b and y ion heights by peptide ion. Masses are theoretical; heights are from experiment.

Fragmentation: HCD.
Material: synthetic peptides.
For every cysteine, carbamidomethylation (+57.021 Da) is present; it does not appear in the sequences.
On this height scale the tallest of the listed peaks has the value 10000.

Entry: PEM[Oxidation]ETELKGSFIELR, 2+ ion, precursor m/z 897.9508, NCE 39
175.119 | 5410 "y1"
227.103 | 6772 "b2"
288.203 | 7085 "y2"
374.138 | 2622 "b3"
417.246 | 1161 "y3"
475.277 | 555 "y8++"
503.181 | 941 "b4"
530.330 | 792 "y4"
604.228 | 264 "b5"
677.398 | 1016 "y5"
733.271 | 278 "b6"
754.353 | 361 "b13++"
764.430 | 1469 "y6"
821.452 | 10000 "y7"
949.547 | 6724 "y8"
1062.631 | 4885 "y9"
1191.673 | 3196 "y10"
1292.721 | 2971 "y11"
1421.763 | 1382 "y12"

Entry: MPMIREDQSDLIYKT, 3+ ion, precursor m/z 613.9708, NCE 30
120.066 | 1247 "y1"
229.101 | 1993 "b2"
248.160 | 6641 "y2"
262.658 | 114 "y4++"
315.167 | 82 "b5++"
319.200 | 122 "y5++"
360.141 | 1095 "b3"
411.224 | 4619 "y3"
437.202 | 464 "b7++"
473.225 | 152 "b4"
501.231 | 291 "b8++"
524.308 | 1166 "y4"
544.747 | 464 "b9++"
602.260 | 4578 "b10++"
629.326 | 69 "b5"
637.392 | 1057 "y5"
658.802 | 1414 "b11++"
684.344 | 507 "y11++"
715.344 | 302 "b12++"
740.886 | 1681 "y12++"
752.419 | 497 "y6"
806.406 | 3726 "y13++"
839.451 | 569 "y7"
854.932 | 10000 "y14++"
873.396 | 216 "b7"
967.509 | 339 "y8"
1001.454 | 146 "b8"
1088.486 | 422 "b9"
1203.513 | 906 "b10"
1316.597 | 962 "b11"
1429.681 | 491 "b12"

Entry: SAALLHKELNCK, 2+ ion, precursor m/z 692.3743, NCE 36
147.113 | 2262 "y1"
159.076 | 4570 "b2"
230.114 | 10000 "b3"
307.143 | 2058 "y2"
343.198 | 3367 "b4"
421.186 | 1306 "y3"
456.282 | 1373 "b5"
464.737 | 1505 "y7++"
663.313 | 2207 "y5"
791.408 | 4189 "y6"
928.467 | 5850 "y7"

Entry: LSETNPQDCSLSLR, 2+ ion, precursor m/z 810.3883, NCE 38
175.119 | 2722 "y1"
201.123 | 2091 "b2"
288.203 | 890 "y2"
330.166 | 432 "b3"
375.235 | 2247 "y3"
431.214 | 499 "b4"
488.319 | 888 "y4"
489.737 | 113 "y8++"
538.264 | 2515 "y9++"
545.257 | 182 "b5"
575.351 | 1364 "y5"
595.285 | 29 "y10++"
642.309 | 40 "b6"
735.382 | 4233 "y6"
850.409 | 2773 "y7"
885.395 | 17 "b8"
978.467 | 1331 "y8"
1075.520 | 10000 "y9"
1189.563 | 1344 "y10"
1290.611 | 773 "y11"
1419.653 | 148 "y12"
1506.685 | 93 "y13"

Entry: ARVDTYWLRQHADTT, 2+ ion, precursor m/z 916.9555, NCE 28
228.146 | 342 "b2"
442.241 | 3445 "b4"
543.289 | 130 "b5"
544.236 | 316 "y5"
581.312 | 252 "b9++"
645.341 | 247 "b10++"
706.352 | 185 "b6"
713.871 | 361 "b11++"
749.389 | 431 "b12++"
806.903 | 10000 "b13++"
857.426 | 405 "b14++"
892.431 | 207 "b7"
941.480 | 153 "y8"
1005.515 | 279 "b8"
1127.559 | 168 "y9"
1290.623 | 306 "y10"
1391.670 | 1801 "y11"
1605.766 | 229 "y13"

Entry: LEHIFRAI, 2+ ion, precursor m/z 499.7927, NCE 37
132.102 | 1055 "y1"
203.139 | 820 "y2"
243.134 | 478 "b2"
359.240 | 767 "y3"
378.729 | 4563 "y6++"
380.193 | 2600 "b3"
398.727 | 144 "b6++"
434.245 | 635 "b7++"
443.251 | 632 "y7++"
493.277 | 175 "b4"
506.309 | 9424 "y4"
619.393 | 10000 "y5"
756.452 | 4272 "y6"
867.484 | 279 "b7"
885.494 | 1061 "y7"